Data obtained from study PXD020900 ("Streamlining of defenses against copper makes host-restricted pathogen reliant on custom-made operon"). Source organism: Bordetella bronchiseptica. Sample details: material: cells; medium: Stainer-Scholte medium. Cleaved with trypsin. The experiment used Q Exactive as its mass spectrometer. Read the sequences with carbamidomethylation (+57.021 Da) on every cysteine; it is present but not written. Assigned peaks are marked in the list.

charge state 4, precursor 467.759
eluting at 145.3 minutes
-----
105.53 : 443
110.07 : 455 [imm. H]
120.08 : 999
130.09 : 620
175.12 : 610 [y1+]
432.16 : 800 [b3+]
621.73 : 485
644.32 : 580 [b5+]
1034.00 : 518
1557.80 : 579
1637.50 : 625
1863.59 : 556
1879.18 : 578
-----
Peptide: RCDLVVTGTHGLTGILR
Reliability: low
Not ruled out: none
Observed mass: 1867.007 Da